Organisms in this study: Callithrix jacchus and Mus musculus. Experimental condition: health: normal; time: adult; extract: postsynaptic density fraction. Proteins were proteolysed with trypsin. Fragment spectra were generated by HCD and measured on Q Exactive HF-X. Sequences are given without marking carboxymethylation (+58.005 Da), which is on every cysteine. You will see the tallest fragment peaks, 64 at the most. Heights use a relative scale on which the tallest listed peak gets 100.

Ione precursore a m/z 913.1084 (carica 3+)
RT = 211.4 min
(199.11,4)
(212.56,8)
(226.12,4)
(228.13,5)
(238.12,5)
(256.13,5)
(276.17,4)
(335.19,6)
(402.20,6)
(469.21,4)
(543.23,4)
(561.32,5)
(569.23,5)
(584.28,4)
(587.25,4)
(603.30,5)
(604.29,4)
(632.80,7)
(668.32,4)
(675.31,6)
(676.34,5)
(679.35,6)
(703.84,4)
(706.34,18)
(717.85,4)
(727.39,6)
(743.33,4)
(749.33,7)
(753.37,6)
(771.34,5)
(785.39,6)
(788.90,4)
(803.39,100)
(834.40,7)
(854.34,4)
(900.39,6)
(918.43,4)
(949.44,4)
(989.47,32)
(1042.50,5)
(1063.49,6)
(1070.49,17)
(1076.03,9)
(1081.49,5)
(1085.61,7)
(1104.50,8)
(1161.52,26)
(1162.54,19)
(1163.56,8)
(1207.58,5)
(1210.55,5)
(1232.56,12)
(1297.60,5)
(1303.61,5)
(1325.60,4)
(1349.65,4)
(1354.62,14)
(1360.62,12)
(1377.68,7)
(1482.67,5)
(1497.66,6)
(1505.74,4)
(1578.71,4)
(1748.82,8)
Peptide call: GLGPTCPTREPPLGAAGDWPPCLSTK 99%
Molecular formula: C119H185N31O39S2 | Calculated mass: 2736.2887 Da | Species: Callithrix jacchus | Measured neutral mass: 2736.303 Da | Cleavage: one end was not made by the enzyme | Residues whose order the peaks leave open: G1-G3, P4-C6, P7-E10, P21-L23, S24-K26
Fragment annotation: internal PT 199.11 | b3 228.13 | internal GPT-18 238.12 | internal GPT 256.13 | y3 335.19 | y7^2 402.20 | internal PPCL 469.21 | b6-18 569.23 | b11^2 584.28 | b6 587.25 | b12^2 632.80 | y6 706.34 | b14^2 717.85 | b15^2 753.37 | y7-18 785.39 | b16^2 788.90 | y7 803.39 | y16^2 834.40 | y8 989.47 | a10 1042.50 | b10 1070.49 | y20^2 1076.03 | y9 1104.50 | y10 1161.52 | y11 1232.56 | y12 1303.61 | y13 1360.62 | b13 1377.68 | b15 1505.74 | b18 1748.82